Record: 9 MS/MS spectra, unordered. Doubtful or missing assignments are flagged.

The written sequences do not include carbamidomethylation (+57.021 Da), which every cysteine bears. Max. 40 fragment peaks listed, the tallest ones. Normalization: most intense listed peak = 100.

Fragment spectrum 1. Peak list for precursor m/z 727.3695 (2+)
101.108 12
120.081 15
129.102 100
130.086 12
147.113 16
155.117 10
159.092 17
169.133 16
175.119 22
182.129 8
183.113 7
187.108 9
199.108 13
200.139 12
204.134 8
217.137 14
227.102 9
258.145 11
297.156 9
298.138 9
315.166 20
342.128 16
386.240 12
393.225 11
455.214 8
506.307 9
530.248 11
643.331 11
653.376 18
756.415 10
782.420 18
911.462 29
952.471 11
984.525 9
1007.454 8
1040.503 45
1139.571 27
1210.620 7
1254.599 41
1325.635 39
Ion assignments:
y1	175.119
y3	393.225
y4	506.307
y5	653.376
y6	782.420
y7	911.462
y8	1040.503
y9	1139.571
y10	1254.599
y11	1325.635
b2	200.139
b3	315.166
b2-18	182.129
b2-17	183.113
b3-18	297.156
b3-17	298.138
a1	101.108
imm F	120.081
Peptide: KADVEEEFLAFR
Posterior probability: 0.99
Alternative assignments: none in contention
Species: Homo sapiens

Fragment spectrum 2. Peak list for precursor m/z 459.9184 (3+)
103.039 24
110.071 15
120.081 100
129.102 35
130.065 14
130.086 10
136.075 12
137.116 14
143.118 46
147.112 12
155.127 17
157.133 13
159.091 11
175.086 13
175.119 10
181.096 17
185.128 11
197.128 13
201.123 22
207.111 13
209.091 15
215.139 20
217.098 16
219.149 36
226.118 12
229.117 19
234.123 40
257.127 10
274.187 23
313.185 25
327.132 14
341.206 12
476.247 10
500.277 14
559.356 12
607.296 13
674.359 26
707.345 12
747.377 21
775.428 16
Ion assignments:
y1	147.112
y5	559.356
y7	775.428
y1-18	129.102
y1-17	130.086
y9-18^2+	500.277
a2	234.123
imm F	120.081
Peptide: NFVELTDVANKK
Posterior probability: 0.90
Alternative assignments: none in contention
Species: Homo sapiens

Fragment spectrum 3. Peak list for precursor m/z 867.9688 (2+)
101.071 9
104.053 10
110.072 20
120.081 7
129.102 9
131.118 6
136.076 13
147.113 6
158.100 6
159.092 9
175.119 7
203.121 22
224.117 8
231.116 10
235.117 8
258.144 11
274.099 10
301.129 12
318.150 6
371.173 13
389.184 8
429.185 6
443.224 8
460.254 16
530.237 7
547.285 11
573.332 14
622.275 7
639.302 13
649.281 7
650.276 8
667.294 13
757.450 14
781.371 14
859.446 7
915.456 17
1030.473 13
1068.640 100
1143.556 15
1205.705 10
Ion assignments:
y1	175.119
y4	460.254
y5	573.332
y7	757.450
y10	1068.640
y11	1205.705
b2	301.129
b3	429.185
b4	530.237
b5	667.294
y4-17	443.224
b5-18	649.281
b5-17	650.276
a5	639.302
prec-17^2+	859.446
internal-HP	235.117
imm Q	101.071
imm H	110.072
imm W	159.092
Peptide: WNQTHPTIAILPTSR
Posterior probability: 0.99
Alternative assignments: none in contention
Species: Homo sapiens

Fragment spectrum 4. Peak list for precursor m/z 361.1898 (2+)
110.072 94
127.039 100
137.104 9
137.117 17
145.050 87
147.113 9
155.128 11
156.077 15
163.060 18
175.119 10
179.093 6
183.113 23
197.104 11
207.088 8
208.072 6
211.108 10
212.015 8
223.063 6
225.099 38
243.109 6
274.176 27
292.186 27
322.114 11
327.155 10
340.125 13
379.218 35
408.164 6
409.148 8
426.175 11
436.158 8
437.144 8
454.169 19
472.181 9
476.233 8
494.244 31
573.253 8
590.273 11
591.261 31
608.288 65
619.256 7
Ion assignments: no ion series assigned
Peptide: not identified

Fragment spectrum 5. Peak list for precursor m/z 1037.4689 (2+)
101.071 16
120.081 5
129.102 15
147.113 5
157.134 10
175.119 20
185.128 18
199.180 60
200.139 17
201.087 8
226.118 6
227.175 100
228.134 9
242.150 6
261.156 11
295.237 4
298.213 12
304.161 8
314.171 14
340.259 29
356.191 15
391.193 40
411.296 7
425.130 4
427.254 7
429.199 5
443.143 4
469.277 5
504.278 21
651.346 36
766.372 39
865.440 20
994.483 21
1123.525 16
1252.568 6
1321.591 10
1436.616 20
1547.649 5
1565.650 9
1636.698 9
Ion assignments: no ion series assigned
Peptide: none found

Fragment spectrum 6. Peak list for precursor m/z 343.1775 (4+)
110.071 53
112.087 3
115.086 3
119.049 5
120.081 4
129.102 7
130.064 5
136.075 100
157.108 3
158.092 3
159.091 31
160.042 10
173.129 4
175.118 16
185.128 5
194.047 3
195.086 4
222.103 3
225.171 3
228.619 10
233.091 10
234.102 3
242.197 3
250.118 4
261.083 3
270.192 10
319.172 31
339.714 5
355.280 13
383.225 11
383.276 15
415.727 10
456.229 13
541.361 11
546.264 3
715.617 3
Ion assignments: no ion series assigned
Peptide: no peptide assigned

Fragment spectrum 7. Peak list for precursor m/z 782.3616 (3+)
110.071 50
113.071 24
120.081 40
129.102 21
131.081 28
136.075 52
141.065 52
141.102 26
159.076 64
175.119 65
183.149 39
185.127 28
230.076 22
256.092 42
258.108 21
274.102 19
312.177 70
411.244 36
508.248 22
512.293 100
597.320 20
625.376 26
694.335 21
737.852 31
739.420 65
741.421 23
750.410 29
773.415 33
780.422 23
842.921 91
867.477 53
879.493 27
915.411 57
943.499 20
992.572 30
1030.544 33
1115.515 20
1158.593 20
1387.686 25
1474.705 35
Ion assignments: no ion series assigned
Peptide: no reliable match

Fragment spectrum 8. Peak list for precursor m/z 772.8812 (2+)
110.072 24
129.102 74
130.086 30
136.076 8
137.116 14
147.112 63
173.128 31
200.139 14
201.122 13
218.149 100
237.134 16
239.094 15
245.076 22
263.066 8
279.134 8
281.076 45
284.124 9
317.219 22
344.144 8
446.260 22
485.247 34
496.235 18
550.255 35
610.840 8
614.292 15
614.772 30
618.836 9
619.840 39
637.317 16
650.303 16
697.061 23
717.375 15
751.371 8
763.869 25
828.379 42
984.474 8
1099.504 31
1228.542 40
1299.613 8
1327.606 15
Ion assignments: no ion series assigned
Peptide: unidentified

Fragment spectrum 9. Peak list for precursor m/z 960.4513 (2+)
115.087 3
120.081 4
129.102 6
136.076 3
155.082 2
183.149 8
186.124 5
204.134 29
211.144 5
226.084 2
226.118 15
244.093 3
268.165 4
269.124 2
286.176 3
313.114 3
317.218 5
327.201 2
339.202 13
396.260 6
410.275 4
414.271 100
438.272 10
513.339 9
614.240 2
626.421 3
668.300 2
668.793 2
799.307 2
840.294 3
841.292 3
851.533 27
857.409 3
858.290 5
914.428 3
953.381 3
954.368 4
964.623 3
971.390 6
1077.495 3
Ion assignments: no ion series assigned
Peptide: no reliable match

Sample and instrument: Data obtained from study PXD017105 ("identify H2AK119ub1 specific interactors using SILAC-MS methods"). The sample comes from Homo sapiens. Experimental condition: strain: HEK293T; material: nuclear extract pull-down; extract: mononucleosome pull-down, in-gel digest; bait: H2AK119ub1 mononucleosome and unmodified H2A mononucleosome mixed. Digestion enzyme: trypsin. The spectra come from Q Exactive, and fragmentation was by HCD.